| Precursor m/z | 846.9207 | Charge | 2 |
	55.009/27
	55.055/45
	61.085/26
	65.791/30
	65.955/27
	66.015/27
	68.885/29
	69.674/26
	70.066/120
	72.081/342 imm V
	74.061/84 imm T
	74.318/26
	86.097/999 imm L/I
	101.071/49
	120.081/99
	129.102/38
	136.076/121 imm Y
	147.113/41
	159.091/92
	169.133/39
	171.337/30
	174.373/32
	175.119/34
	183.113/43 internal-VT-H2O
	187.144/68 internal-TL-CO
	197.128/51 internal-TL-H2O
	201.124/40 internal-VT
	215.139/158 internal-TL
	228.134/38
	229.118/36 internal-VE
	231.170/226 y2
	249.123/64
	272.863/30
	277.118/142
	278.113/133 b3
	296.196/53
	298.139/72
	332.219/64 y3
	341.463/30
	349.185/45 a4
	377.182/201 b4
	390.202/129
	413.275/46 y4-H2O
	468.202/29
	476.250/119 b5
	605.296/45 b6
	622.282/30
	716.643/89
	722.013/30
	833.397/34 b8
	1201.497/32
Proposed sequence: GGYVVEEVENADVTLV (prob. 90%)
Modified residues: none
Formula: C74H117N17O28
Precursor mass error: +0.9 ppm
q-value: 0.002
From protein: Transketolase (CNAG_07445, J9VL23)
Peptide ends: one end was not made by the enzyme
Stretches of unproven order: G1-Y3, E7-V8, E9-V13, L15-V16

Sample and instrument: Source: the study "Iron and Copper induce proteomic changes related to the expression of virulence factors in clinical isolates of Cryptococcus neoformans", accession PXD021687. Sample species: Cryptococcus neoformans VNI. The study asks how combined iron and copper exposure changes the cytoplasmic proteome of two clinical isolates of Cryptococcus neoformans var. grubii VNI with high and low pathogenicity. Each isolate was grown in minimal medium with or without 50 µM iron plus 500 µM copper, in four biological replicates, and the conditions were compared by label-free quantitative proteomics. The protease used was trypsin. Instrument for these spectra: Q Exactive HF.